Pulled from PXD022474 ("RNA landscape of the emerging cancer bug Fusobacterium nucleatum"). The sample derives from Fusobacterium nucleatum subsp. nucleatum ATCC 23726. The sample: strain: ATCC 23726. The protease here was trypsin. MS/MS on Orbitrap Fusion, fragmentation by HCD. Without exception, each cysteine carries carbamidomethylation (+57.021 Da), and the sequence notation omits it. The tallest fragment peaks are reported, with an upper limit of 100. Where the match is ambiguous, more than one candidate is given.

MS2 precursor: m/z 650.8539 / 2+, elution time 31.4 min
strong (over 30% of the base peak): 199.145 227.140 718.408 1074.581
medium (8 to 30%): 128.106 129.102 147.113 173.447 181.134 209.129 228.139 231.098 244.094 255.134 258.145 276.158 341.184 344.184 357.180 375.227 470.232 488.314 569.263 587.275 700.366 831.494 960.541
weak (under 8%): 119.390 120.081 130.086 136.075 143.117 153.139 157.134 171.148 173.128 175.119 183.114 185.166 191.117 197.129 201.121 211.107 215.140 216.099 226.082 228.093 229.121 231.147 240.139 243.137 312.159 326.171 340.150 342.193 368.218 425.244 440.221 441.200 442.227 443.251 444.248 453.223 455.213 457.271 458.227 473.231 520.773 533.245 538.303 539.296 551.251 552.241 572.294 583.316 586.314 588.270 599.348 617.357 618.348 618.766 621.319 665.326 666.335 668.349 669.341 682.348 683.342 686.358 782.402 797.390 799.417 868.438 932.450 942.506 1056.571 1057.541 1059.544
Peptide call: (ac)-AINEITEIVEK
Chance of being right: 40%
Other contenders: (ac)-ALNEITEIVEK, probability 40%; none of these, probability 20%
The I/L forms fit the peaks equally well.
Peak assignments, taking the likeliest candidate: 199.145: a2; 718.408: y6; 227.140: b2; 1074.581: y9; 831.494: y7; 375.227: y3; 244.094: int(NE); 344.184: int(EIT); 488.314: y4; 357.180: int(INE); 341.184: b3; 276.158: y2; 147.113: y1; 470.232: b4; 209.129: b2-H2O; 960.541: y8; 228.139: int(IN); 129.102: y1-H2O; 258.145: y2-H2O; 617.357: y5; 216.099: int(NE-CO); 1057.541: y9-NH3; 473.231: int(EITE); 130.086: y1-NH3; 243.137: int(EI); 1056.571: y9-H2O; 458.227: int(NEIT); 229.121: int(VE); 599.348: y5-H2O; 457.271: int(ITEI); 583.316: b5; 215.140: int(IT); 197.129: int(IT-H2O)